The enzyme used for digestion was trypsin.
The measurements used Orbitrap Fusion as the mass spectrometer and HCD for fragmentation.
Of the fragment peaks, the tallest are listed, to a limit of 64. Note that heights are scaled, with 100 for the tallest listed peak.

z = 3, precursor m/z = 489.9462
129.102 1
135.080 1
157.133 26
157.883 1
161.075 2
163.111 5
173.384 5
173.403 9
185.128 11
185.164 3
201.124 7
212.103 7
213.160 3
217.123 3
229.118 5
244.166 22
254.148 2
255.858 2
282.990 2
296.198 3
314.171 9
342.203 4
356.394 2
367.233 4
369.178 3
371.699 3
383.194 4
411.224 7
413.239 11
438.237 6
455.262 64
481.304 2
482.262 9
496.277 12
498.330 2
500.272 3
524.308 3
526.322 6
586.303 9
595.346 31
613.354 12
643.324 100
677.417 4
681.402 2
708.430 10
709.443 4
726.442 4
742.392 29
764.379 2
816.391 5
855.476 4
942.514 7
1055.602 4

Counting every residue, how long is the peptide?
14 residues.

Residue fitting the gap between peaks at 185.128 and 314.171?
The gap is 129.043, which matches glutamate (E), residue mass 129.043.

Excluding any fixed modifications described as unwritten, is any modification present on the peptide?
Negative.

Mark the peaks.
244.166 y2 +PK, 455.262 y4 +PN, 586.303 y5 +M, 643.324 y6 +G, 742.392 y7 +V, 371.699 y7(2+), 855.476 y8 +L, 942.514 y9 +S, 1055.602 y10 +L, 185.128 b2 +AI, 314.171 b3 +E, 413.239 b4 +V, 526.322 b5 +L, 613.354 b6 +S, 726.442 b7 +L, 129.102 y1-H2O, 438.237 y4-NH3, 595.346 b6-H2O, 708.430 b7-H2O, 157.133 a2, 498.330 a5, 185.164 int VL-CO, 201.124 int LS, 212.103 int PN, 213.160 int VL, 229.118 int EV, 342.203 int IEV

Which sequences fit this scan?
AIEVLSLVGMPNPK (high, 99%)

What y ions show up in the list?
y2, y4, y5, y6, y7, y8, y9 and y10.

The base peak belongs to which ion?
The ion y6 accounts for m/z 643.324: the last 6 residues (GMPNPK), charge 1+.

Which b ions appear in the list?
b2, b3, b4, b5, b6 and b7.

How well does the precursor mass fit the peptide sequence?
Calc. m/z 489.9462, error +0.1 ppm.